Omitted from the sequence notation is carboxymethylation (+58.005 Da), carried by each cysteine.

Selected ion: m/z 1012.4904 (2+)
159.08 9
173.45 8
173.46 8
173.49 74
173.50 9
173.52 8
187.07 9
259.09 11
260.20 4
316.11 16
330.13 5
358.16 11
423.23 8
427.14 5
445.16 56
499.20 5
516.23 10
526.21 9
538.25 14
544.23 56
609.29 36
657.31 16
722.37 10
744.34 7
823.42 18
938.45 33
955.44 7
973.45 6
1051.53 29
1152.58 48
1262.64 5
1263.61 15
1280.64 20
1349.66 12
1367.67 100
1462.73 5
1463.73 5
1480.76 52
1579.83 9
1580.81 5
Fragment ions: 260.20 (y2 +IK), 423.23 (y3 +M(+31.99)), 538.25 (y4 +D), 609.29 (y5 +A), 722.37 (y6 +I), 823.42 (y7 +T), 938.45 (y8 +D), 1051.53 (y9 +I), 1152.58 (y10 +T), 1280.64 (y11 +Q), 1367.67 (y12 +S), 1480.76 (y13 +I), 1579.83 (y14 +V), 187.07 (b2 +DA), 316.11 (b3 +E), 445.16 (b4 +E), 544.23 (b5 +V), 657.31 (b6 +I), 744.34 (b7 +S), 973.45 (b9 +QT), 1262.64 (y11-H2O), 1263.61 (y11-NH3), 1349.66 (y12-H2O), 1463.73 (y13-NH3), 427.14 (b4-H2O), 526.21 (b5-H2O), 955.44 (b9-H2O), 159.08 (a2), 516.23 (a5), 259.09 (int. EE), 330.13 (int. AEE), 358.16 (int. EEV)
Interpretation: DAEEVISQTIDTIADM(+31.99)IK 90%
Formula: C84H142N20O35S | Explained intensity: 84% | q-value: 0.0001 | Protein match: Collagen alpha-1(VI) chain (LOC100623720, A0A8D1S3E5) | Residues: 223-240 | Precursor neutral mass: 2022.966 Da | Order not fixed by the main ion series: D1-A2, I17-K18

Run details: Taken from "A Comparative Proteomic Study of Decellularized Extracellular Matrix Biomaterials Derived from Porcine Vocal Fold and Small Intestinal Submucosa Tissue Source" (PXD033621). This one is from Sus scrofa. Conditions of this sample: material: small intestinal submucosa; treatment: decellularized (commercial). enzyme=trypsin. Mass spectrometer used: Orbitrap Fusion.